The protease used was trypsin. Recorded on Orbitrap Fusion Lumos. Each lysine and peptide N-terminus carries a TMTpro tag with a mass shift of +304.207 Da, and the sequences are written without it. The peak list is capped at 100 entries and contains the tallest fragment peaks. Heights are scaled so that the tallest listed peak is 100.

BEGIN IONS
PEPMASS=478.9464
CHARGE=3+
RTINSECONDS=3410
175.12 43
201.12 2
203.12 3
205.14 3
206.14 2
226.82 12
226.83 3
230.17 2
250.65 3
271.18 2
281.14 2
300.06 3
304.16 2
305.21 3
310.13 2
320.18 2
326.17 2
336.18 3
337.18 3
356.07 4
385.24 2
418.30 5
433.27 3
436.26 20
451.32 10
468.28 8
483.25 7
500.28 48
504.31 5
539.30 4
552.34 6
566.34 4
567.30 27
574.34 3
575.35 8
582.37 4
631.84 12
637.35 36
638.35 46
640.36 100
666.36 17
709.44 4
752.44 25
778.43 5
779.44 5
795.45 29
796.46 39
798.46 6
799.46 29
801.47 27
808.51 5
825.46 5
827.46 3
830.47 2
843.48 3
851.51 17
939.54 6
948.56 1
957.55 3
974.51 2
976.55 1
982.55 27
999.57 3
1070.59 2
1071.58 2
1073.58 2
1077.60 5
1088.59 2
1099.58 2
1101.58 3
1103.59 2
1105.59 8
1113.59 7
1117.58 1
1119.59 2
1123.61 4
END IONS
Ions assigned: 175.12 y1 | 304.16 y2 | 500.28 y4 | 250.65 y4^2 | 385.24 y6^2 | 999.57 y8 | 436.26 b1 | 567.30 b2 | 666.36 b3 | 468.28 b5^2 | 566.34 b7^2 | 483.25 y4-17 | 320.18 y5-17^2 | 752.44 y6-17 | 851.51 y7-17 | 982.55 y8-17 | 539.30 a2 | 326.17 internal PVE | 305.21 tag ion
Peptide call: MMVIRPVER
Reliability: very high
PTMs: only the fixed ones
Precursor mass error: +0.2 ppm
Intensity explained: 35%
Cleavages seen: 6 of 8
Measured neutral mass: 1433.817 Da
Residues whose order the peaks leave open: I4-R5, P6-V7